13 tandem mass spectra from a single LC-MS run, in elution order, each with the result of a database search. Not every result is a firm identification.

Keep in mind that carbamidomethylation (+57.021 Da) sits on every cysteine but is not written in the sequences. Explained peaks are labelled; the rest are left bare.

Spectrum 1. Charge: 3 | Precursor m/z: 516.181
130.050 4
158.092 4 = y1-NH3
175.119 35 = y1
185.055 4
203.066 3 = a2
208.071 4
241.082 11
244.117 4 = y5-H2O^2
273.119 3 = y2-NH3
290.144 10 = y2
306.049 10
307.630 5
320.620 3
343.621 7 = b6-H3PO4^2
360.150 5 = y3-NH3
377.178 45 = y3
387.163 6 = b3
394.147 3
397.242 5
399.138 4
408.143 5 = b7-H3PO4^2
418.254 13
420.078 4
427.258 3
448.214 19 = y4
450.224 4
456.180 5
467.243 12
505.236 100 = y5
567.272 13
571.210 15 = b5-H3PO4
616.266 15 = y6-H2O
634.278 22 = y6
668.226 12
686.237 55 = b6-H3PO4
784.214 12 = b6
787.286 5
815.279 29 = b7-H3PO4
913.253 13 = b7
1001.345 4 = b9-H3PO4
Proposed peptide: DDRDS[+79.9663]DEEGASDR (firm)
Bonds covered: 8 of 12 | Source protein: ATP-dependent RNA helicase DDX54 (DDX54, Q8TDD1) | Residues whose order the peaks leave open: D1-R3, D4-D6

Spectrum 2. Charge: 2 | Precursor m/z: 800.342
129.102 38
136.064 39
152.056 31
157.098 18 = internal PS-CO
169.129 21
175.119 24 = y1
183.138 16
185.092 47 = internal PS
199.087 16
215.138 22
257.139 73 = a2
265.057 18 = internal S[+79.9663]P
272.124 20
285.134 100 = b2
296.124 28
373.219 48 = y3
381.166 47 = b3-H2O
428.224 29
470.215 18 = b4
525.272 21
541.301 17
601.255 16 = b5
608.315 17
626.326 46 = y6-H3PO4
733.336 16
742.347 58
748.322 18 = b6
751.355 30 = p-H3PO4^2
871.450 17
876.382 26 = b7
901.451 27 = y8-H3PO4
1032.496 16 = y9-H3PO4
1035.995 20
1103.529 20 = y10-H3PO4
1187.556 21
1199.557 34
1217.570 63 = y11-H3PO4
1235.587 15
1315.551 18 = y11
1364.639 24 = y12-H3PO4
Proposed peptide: HFNAMFQPSS[+79.9663]PTR (fair); else HFNAMFQPS[+79.9663]SPTR (speculative)
Source protein: General transcription factor 3C polypeptide 2 (GTF3C2, Q8WUA4)

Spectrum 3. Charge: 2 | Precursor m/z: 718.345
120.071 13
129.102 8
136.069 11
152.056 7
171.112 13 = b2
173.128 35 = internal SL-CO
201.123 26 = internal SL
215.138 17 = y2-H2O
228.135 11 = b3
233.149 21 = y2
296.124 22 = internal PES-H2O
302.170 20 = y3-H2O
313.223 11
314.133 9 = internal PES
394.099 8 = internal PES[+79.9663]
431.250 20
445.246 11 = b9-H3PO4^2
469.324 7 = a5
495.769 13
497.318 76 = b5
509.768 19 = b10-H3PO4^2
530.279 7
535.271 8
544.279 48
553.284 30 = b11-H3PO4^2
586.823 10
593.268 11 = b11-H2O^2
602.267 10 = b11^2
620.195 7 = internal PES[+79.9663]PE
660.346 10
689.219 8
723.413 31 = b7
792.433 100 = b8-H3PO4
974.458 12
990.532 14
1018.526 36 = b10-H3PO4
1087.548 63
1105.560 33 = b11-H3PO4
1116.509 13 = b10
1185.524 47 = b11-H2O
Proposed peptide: LGGLRPES[+79.9663]PESLT (firm)
Bonds covered: 6 of 12 | Source protein: Coiled-coil domain-containing protein 86 (CCDC86, Q9H6F5) | Residues whose order the peaks leave open: L1-G2, L4-R5, P6-E7, S8-E10, L12-T13

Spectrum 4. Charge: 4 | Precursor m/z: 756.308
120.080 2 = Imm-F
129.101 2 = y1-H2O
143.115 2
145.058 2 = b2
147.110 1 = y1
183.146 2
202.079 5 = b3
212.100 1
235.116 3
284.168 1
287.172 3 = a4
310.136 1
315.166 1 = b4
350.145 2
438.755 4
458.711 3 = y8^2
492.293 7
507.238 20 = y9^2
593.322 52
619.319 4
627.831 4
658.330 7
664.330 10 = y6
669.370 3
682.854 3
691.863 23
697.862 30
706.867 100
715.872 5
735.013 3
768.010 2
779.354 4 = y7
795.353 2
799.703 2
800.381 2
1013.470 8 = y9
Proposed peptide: SGGLQT[+79.9663]PECLS[+79.9663]REGS[+79.9663]PIPHDPEFGSK (fair)

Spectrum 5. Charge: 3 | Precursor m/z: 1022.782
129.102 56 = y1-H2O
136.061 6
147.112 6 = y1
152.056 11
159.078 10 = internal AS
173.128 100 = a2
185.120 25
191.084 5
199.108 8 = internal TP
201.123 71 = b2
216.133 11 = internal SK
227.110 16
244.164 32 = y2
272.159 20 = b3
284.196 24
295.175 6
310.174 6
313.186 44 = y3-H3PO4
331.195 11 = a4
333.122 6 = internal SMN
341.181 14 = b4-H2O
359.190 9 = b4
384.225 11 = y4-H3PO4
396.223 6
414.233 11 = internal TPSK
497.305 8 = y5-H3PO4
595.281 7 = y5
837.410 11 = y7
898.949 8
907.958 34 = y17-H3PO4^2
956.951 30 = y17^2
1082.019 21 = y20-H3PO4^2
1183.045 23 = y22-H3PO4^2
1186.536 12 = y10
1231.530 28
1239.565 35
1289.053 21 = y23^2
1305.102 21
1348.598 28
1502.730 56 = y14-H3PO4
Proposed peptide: SLASMNSDCSTPSKPTSESFDLELAS[+79.9663]PK (firm)
Bonds covered: 10 of 27 | Source protein: Dedicator of cytokinesis protein 2 (DOCK2, Q92608) | Residues whose order the peaks leave open: S1-L2, N6-T11, P12-E18, S19-D21, L22-E23, L24-S26

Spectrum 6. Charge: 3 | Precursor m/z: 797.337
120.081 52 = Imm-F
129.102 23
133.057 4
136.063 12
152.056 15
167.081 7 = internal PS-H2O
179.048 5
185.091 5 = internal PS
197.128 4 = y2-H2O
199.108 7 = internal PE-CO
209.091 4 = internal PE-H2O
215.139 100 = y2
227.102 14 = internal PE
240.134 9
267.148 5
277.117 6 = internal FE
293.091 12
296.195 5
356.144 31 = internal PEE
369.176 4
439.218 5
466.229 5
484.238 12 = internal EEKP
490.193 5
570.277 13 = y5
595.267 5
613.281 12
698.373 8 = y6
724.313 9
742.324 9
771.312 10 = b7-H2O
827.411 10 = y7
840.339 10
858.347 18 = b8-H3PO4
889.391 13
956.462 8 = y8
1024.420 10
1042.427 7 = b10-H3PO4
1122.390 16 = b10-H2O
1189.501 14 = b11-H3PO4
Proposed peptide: KLDDDSDS[+79.9663]PSFFEEKPEEPV (tentative); else KLDDDS[+79.9663]DSPSFFEEKPEEPV (speculative)
Source protein: Activity-dependent neuroprotector homeobox protein (ADNP, Q9H2P0)

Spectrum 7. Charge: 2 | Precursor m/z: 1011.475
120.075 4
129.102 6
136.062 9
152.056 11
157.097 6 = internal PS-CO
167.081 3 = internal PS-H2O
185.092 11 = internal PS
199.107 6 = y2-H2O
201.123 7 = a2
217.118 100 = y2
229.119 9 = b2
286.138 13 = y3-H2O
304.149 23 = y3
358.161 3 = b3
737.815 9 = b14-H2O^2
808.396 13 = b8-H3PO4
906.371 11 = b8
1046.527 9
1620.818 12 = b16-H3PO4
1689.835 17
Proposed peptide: VEEAS[+79.9663]PGRPSSVDTLLSPT (good)
Bonds covered: 5 of 18 | Source protein: Heat shock factor protein 1 (HSF1, Q00613) | Residues whose order the peaks leave open: V1-E2, A4-R8, P9-L16, P18-T19

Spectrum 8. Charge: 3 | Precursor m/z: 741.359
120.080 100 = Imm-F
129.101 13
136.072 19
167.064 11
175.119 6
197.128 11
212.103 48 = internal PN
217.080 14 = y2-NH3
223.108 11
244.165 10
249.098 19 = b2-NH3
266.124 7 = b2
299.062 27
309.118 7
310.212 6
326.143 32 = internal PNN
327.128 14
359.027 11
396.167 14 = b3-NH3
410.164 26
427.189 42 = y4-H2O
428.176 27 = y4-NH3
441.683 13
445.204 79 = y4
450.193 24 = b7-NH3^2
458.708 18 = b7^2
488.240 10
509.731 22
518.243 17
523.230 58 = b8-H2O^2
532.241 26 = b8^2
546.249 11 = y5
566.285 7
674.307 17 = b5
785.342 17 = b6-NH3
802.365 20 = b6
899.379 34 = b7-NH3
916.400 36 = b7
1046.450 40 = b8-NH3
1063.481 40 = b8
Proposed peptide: QHFFNQNFLLTAQSTPNNT (good)
Bonds covered: 7 of 18 | Source protein: NTF2-related export protein 2 (NXT2, Q9NPJ8) | Residues whose order the peaks leave open: Q1-H2, F3-N5, L9-S14, P16-T19

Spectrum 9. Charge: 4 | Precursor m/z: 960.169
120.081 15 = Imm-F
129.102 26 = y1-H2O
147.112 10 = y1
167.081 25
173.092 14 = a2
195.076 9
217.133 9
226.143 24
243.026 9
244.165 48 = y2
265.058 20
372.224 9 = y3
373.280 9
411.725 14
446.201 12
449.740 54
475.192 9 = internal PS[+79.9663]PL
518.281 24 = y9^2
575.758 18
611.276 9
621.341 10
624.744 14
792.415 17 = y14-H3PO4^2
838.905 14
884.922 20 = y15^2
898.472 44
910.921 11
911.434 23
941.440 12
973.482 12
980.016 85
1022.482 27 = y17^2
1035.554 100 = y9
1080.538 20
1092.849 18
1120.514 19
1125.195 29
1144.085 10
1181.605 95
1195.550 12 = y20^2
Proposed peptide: EAPS[+79.9663]PLMIHS[+79.9663]PQMSQFQSLTHQS[+79.9663]PPQQNVQPK (fair); else EAPS[+79.9663]PLMIHS[+79.9663]PQMSQFQSLT[+79.9663]HQSPPQQNVQPK (speculative)

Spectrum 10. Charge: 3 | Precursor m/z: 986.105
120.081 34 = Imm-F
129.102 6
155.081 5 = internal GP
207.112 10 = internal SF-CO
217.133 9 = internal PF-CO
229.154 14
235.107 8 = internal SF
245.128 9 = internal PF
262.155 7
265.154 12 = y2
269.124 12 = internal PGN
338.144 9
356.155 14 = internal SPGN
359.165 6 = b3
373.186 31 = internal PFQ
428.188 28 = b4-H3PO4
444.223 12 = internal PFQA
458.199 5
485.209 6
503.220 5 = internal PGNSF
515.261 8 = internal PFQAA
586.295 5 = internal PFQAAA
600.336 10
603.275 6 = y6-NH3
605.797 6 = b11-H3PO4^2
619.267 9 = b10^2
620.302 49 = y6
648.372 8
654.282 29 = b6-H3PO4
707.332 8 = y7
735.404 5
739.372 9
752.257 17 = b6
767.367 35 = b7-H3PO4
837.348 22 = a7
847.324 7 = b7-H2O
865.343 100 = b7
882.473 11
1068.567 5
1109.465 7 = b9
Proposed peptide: RSDS[+79.9663]PEIPFQAAAGPSDGLDASSPGNSFV (good)
Bonds covered: 8 of 28 | Source protein: TP53-binding protein 1 (TP53BP1, Q12888) | Residues whose order the peaks leave open: R1-D3, S4-E6, P8-F9, A11-S22, P24-S27, F28-V29

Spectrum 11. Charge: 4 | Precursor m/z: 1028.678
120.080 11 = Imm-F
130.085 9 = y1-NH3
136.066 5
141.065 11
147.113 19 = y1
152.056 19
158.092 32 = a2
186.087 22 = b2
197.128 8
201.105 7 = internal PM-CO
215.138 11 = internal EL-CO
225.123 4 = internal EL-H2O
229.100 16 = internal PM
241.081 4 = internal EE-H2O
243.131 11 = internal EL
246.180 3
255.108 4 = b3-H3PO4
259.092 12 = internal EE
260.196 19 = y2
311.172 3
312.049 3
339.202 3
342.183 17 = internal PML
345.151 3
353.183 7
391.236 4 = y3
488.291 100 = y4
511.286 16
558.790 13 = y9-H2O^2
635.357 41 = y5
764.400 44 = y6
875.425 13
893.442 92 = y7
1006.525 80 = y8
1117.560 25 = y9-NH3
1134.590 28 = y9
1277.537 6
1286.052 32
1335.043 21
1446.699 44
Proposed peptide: NAS[+79.9663]AS[+79.9663]FQELEDKKELS[+79.9663]EESEDEELQLEEFPMLK (speculative); else NAS[+79.9663]AS[+79.9663]FQELEDKKELSEES[+79.9663]EDEELQLEEFPMLK (speculative); else NAS[+79.9663]ASFQELEDKKELS[+79.9663]EES[+79.9663]EDEELQLEEFPMLK (speculative); else NASAS[+79.9663]FQELEDKKELS[+79.9663]EES[+79.9663]EDEELQLEEFPMLK (speculative)

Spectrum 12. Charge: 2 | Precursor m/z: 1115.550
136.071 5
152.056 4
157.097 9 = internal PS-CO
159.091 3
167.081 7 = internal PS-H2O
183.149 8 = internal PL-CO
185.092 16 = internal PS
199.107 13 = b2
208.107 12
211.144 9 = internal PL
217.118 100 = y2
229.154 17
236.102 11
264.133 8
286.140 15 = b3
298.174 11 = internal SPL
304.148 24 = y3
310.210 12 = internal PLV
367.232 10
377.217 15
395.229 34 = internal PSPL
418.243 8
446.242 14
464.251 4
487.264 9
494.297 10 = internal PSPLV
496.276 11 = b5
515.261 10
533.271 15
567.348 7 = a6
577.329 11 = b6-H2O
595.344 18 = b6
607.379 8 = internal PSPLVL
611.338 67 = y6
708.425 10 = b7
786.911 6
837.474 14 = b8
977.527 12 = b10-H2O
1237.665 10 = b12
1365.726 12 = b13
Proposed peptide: TPSPLVLEGTIEQSS[+79.9663]PPLSPT (good); else TPSPLVLEGTIEQS[+79.9663]SPPLSPT (speculative)
Bonds covered: 11 of 20 | Source protein: Lymphocyte-specific protein 1 (LSP1, P33241) | Residues whose order the peaks leave open: T1-P2, P4-L5, G9-E12, S14-S15, P16-L18, P20-T21

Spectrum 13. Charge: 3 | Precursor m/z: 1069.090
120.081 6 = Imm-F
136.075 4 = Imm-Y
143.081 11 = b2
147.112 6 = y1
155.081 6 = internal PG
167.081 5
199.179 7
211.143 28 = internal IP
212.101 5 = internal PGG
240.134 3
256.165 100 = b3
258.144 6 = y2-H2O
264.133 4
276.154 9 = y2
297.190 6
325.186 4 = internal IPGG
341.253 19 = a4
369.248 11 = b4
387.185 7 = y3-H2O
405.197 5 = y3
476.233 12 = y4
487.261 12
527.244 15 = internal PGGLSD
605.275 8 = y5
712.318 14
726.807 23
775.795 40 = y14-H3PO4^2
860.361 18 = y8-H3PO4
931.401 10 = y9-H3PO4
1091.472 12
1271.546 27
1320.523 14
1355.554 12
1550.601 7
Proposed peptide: AALIPGGLSDGQFYS[+79.9663]PPES[+79.9663]EAGS[+79.9663]EEAEEK (tentative); else AALIPGGLS[+79.9663]DGQFYSPPES[+79.9663]EAGS[+79.9663]EEAEEK (speculative)

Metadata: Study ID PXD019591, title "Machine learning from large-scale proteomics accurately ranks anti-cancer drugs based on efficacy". Origin (species): Homo sapiens. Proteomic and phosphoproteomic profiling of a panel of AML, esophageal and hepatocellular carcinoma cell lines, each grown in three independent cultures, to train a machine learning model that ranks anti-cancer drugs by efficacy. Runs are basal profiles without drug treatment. Sample conditions: material: cancer cell line. The sample was digested using trypsin. Data were collected on Q Exactive Plus.